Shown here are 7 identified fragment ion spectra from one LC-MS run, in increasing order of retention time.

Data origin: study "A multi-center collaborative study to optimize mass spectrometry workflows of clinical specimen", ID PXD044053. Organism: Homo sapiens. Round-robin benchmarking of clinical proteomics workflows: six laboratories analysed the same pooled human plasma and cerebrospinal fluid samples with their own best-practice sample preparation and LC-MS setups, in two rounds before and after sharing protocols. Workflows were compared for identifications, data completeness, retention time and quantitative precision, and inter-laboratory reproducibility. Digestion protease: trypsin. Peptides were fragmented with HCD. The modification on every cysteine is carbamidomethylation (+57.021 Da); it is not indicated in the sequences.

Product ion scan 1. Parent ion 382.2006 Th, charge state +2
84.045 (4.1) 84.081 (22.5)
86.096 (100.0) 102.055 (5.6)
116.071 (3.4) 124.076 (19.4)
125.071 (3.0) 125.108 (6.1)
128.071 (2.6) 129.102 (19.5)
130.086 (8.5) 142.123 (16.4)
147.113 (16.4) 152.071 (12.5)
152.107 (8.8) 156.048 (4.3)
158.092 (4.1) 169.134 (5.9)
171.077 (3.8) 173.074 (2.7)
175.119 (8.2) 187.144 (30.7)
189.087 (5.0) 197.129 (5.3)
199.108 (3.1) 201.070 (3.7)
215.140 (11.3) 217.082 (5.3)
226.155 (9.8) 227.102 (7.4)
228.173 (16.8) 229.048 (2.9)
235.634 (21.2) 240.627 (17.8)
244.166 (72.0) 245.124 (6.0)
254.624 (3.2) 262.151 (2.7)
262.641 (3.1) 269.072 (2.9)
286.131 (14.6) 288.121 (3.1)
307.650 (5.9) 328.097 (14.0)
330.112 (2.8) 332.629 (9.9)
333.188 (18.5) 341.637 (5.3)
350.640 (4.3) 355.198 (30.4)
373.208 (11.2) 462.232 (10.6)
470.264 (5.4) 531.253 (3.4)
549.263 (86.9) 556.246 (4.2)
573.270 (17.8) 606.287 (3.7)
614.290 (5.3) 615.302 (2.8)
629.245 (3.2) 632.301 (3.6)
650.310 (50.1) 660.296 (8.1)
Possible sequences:
- LTSEASR (prob. 0.99)
Mods: none; Species: Homo sapiens; Measured neutral mass: 762.387 Da
Peak annotations:
  84.045 Imm-E-H2O
  86.096 Imm-L/I
  102.055 Imm-E
  158.092 y1-NH3
  171.077 TS-H2O internal
  175.119 y1
  187.144 a2
  189.087 TS internal
  197.129 b2-H2O
  215.140 b2
  217.082 SE internal
  245.124 y2-NH3
  262.151 y2
  288.121 SEA internal
  333.188 y3
  462.232 y4
  531.253 y5-H2O
  549.263 y5
  632.301 y6-H2O
  650.310 y6

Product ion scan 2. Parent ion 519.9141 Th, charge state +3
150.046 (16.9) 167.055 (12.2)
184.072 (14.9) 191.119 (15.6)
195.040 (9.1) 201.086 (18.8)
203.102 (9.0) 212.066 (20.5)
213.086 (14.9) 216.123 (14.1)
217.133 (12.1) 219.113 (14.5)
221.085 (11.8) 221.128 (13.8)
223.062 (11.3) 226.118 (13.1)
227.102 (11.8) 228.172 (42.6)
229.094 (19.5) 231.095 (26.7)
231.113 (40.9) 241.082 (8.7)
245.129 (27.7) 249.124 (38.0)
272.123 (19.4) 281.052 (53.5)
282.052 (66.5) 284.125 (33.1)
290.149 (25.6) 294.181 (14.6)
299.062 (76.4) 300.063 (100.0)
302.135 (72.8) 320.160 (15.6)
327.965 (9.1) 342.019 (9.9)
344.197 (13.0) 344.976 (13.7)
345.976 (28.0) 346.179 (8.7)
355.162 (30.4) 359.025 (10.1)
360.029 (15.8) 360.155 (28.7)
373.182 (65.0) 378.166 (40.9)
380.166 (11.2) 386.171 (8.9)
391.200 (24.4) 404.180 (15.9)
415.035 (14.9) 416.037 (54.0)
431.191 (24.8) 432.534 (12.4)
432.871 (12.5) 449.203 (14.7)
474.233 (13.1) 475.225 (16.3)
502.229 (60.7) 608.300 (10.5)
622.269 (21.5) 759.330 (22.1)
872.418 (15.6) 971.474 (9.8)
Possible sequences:
- NNNPFVIHASDSDK (prob. 0.90)
Mods: none; Species: Homo sapiens; Measured neutral mass: 1556.720 Da
Peak annotations:
  212.066 b2-NH3
  229.094 b2
  380.166 y7²⁺
  608.300 y11²⁺
  622.269 y6
  759.330 y7
  872.418 y8
  971.474 y9

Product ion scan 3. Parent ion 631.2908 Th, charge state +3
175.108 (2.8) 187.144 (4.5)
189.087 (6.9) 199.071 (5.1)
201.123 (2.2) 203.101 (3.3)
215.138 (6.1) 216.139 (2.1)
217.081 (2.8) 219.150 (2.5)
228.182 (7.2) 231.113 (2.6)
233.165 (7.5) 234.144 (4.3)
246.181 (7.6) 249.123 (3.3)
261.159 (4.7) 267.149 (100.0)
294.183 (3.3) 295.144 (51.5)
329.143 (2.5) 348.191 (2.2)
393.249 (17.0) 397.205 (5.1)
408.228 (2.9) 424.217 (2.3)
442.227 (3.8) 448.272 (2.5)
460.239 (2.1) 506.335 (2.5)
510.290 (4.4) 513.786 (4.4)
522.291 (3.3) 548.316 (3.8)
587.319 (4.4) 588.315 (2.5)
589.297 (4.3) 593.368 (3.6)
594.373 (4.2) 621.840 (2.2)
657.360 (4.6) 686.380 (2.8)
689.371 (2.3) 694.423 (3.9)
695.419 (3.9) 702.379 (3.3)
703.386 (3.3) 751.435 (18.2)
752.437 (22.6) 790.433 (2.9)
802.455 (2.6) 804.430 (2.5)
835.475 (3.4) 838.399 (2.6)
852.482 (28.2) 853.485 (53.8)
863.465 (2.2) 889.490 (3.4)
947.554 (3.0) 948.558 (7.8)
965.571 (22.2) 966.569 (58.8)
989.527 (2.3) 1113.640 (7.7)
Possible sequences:
- DTEEEDFHVDQVTTVK (prob. 0.90)
Mods: none; Species: Homo sapiens; Measured neutral mass: 1890.851 Da
Peak annotations:
  189.087 a2
  199.071 b2-H2O
  217.081 b2
  246.181 y2
  448.272 y4
  513.786 y9²⁺
  587.319 y10²⁺
  790.433 y7
  838.399 y14²⁺
  889.490 y8

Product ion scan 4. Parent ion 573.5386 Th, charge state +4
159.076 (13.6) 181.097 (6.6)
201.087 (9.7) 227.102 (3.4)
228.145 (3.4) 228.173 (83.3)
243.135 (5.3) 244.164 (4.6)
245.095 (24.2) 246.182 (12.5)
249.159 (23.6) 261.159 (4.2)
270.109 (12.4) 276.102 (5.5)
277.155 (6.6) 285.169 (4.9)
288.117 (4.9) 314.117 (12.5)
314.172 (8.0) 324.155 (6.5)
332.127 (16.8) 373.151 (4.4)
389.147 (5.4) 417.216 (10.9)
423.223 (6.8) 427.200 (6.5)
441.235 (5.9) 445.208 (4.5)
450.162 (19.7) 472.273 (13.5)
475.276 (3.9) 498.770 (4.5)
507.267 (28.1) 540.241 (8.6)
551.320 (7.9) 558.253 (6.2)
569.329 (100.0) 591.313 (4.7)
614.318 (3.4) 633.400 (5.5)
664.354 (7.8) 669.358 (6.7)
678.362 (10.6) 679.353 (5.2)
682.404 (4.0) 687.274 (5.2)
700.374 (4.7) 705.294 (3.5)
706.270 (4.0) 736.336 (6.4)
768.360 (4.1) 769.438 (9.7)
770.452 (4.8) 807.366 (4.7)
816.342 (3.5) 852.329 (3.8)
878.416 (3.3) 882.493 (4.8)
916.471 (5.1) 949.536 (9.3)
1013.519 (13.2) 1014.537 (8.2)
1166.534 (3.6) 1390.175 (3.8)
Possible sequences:
- GTEAAGAM(+15.99)FLEAIPM(+15.99)SIPPEVK (prob. 0.99)
Mods: oxidation on M8 and oxidation on M15; Species: Homo sapiens; Measured neutral mass: 2290.125 Da
Peak annotations:
  159.076 b2
  246.182 y2
  270.109 b3-H2O
  276.102 GAM(+15.99) internal
  285.169 y5²⁺
  288.117 b3
  314.117 PM(+15.99)S-H2O internal
  314.172 LEA internal
  324.155 PPE internal
  332.127 PM(+15.99)S internal
  423.223 PPEV internal
  445.208 IPM(+15.99)S internal
  472.273 y4
  507.267 y9²⁺
  540.241 b7-H2O
  551.320 y5-H2O
  558.253 b7
  569.329 y5
  682.404 y6
  687.274 b8-H2O
  705.294 b8
  769.438 y7
  916.471 y8
  1013.519 y9

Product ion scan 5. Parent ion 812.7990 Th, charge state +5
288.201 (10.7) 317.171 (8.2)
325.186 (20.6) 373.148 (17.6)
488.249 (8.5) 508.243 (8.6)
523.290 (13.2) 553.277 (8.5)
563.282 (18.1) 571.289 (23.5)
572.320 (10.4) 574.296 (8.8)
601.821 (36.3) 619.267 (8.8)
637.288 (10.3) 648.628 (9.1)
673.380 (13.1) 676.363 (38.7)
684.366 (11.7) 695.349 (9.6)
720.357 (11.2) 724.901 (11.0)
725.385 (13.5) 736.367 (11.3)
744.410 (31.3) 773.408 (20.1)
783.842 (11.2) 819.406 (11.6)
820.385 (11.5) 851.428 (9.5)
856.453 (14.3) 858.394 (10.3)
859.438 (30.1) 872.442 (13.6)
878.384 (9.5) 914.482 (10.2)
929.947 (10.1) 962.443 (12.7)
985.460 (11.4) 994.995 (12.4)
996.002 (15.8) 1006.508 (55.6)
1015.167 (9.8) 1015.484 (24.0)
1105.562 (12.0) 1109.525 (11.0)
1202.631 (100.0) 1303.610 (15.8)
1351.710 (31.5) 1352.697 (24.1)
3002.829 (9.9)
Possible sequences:
- TFPNLYTLATGLYPESHGIVGNSM(+15.99)YDPVFDATFHLR (prob. 0.90)
Mods: oxidation on M24; Species: Homo sapiens; Measured neutral mass: 4058.959 Da
Peak annotations:
  288.201 y2
  325.186 PNL internal
  488.249 PNLY internal
  572.320 y4
  601.821 y10²⁺
  673.380 y5
  736.367 b6
  744.410 y6
  819.406 b7-H2O
  820.385 b7-NH3
  859.438 y7
  1006.508 y8
  1105.562 y9
  1202.631 y10

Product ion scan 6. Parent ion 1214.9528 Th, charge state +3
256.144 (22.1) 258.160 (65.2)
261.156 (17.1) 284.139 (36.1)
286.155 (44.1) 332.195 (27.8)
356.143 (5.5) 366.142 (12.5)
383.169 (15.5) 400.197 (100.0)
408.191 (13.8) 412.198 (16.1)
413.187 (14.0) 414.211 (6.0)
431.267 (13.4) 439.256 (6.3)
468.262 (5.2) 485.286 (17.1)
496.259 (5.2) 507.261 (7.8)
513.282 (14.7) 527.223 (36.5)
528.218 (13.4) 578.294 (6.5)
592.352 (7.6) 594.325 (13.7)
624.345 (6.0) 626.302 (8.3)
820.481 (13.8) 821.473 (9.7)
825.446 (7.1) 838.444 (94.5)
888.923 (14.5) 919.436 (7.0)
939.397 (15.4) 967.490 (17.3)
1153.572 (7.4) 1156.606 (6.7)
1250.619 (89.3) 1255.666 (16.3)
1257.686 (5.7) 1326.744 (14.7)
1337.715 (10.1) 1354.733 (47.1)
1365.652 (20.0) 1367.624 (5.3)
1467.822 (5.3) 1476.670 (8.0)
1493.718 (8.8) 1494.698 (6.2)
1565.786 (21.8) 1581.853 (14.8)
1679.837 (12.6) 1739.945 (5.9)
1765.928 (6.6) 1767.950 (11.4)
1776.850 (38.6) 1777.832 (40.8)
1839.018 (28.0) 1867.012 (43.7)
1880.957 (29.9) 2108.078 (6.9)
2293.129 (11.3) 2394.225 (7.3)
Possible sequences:
- WVNLPEESLLRPAYVVPWQDPWEPFYVAGGK (prob. 0.99)
Mods: none; Species: Homo sapiens; Measured neutral mass: 3641.837 Da
Peak annotations:
  256.144 PW-CO internal
  258.160 a2
  261.156 y3
  284.139 PW internal
  286.155 b2
  332.195 y4
  356.143 PEE internal
  383.169 b3-NH3
  400.197 b3
  408.191 PFY internal
  412.198 PWQ internal
  431.267 y5
  485.286 a4
  496.259 b4-NH3
  507.261 PFYV internal
  513.282 b4
  527.223 PWQD internal
  578.294 PFYVA internal
  594.325 y6
  838.444 y8
  888.923 y15²⁺
  967.490 y9
  1153.572 y10
  1250.619 y11
  1337.715 b11
  1365.652 y12
  1476.670 y13-NH3
  1493.718 y13
  1565.786 y27²⁺
  1739.945 a15
  1767.950 b15
  1776.850 y15
  1839.018 a16
  1867.012 b16

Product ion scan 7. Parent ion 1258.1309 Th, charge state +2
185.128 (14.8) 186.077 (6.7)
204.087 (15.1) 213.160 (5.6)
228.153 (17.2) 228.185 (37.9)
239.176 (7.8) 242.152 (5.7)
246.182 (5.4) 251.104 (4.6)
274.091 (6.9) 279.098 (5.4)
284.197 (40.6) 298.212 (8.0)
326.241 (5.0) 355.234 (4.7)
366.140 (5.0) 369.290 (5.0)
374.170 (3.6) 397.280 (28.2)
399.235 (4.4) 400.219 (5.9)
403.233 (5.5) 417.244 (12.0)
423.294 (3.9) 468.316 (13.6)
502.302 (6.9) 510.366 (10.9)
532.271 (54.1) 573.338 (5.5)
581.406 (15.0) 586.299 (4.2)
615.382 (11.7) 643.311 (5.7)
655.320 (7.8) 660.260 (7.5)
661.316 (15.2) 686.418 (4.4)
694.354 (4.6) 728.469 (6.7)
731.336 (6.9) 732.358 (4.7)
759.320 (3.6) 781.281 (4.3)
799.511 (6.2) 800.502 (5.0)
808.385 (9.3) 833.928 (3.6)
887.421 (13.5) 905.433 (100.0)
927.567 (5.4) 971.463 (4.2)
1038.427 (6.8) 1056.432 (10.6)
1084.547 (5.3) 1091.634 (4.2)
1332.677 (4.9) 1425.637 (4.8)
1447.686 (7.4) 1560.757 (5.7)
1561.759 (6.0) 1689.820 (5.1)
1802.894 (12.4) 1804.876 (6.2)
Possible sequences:
- LQADWVLEIDTFLSQTPYGYR (prob. 0.90)
Mods: none; Species: Homo sapiens; Measured neutral mass: 2514.247 Da
Peak annotations:
  242.152 b2
  655.320 y5
  971.463 y8
  1084.547 y9
  1332.677 y11
  1447.686 y12
  1560.757 y13
  1561.759 y13 M+1
  1689.820 y14
  1802.894 y15